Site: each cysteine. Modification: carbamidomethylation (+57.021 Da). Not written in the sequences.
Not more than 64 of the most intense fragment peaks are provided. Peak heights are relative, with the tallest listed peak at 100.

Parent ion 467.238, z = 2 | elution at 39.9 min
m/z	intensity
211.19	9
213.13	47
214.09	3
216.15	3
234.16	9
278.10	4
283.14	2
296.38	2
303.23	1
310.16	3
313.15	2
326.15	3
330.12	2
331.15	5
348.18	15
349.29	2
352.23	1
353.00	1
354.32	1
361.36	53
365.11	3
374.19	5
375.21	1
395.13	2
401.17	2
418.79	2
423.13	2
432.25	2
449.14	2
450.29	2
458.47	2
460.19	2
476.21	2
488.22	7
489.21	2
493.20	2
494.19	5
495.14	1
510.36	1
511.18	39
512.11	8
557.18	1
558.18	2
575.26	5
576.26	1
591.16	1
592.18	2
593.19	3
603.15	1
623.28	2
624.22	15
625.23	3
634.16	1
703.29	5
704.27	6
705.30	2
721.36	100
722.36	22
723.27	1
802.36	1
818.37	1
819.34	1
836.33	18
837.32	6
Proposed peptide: PDPIYNSK, 99%
Elemental formula: C42H64N10O14
Species: Bacillus subtilis
Precursor neutral mass: 932.461 Da
Cleavage: one end was not made by the enzyme
Annotation: y6 (721.36) | y6²⁺ (361.36) | b2 (213.13) | y4 (511.18) | y6 M+1 (722.36) | y7 (836.33) | y3 (348.18) | y5 (624.22) | y2 (234.16) | y4 M+1 (512.11) | y6-NH3 (704.27) | y7 M+1 (837.32) | y4-NH3 (494.19) | y6-H2O (703.29) | y3-NH3 (331.15) | b3 (310.16) | y5 M+1 (625.23) | y2-H2O (216.15) | y7²⁺ (418.79) | y4-H2O (493.20) | b4 (423.13) | y6-NH3 M+1 (705.30) | y4-NH3 M+1 (495.14)

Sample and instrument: In terms of species, the sample is from Bacillus subtilis subsp. subtilis NCIB 3610 = ATCC 6051 = DSM 10. Protease: trypsin. Fragmentation was carried out by HCD. MS2 resolution: low (0.5 m/z tolerance).